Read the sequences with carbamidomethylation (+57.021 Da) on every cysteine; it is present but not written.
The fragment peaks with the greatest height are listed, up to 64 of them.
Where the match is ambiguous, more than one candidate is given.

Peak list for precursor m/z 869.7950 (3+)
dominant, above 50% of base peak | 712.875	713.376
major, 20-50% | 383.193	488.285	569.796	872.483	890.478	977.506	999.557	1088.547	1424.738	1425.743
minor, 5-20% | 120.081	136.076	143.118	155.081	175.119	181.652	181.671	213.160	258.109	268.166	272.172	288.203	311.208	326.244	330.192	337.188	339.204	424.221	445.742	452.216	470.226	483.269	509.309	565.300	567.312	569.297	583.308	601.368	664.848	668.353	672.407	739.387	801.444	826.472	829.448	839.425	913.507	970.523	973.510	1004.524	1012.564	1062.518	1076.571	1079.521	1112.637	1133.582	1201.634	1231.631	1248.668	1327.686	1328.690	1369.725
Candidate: IGVTAQDLTAYLDGIVSPSASLM[Oxidation]IR
Estimated confidence: fairly high, 90%
Next best: none
PTMs: oxidation on M23 | Formula: C114H191N29O38S | Theoretical neutral mass: 2606.3626 Da | Error: +0.2 ppm | Intensity explained: 17% | Cleavages seen: 7 of 24 | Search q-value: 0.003 | Protein match: Conserved protein (Rv0201c, O53652) | Protein positions: 124-148 | Species: Mycobacterium tuberculosis | Residues whose order the peaks leave open: I1-A10, L12-I15, P18-M23
Assigned peaks: {"Y immonium": 136.08, "a2": 143.12, "y1": 175.12, "y2": 288.20, "y8^2+": 445.74, "y8": 890.48, "y9-CH4SO": 913.51, "b10": 970.52, "y9": 977.51, "y10": 1076.57, "b11": 1133.58}
Another precursor seems to contribute: AVPAGILDTLTDTGAAPGLDSLPPAASEAEALAELR, 4+, precursor 869.20. Ions: b3 268.17, b4 339.20, y4 488.29, b6 509.31, y5 601.37, y6 672.41, y7 801.44, y8 872.48, y13 1327.69, y14 1424.74

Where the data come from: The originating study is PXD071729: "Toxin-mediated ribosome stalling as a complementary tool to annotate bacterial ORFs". Organism: Mycobacterium tuberculosis H37Rv. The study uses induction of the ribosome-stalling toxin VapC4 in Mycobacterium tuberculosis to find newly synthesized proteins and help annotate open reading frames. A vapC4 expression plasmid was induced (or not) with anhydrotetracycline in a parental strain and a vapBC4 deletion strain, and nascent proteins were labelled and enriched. Protein cleavage by trypsin. Which instrument? Orbitrap Eclipse.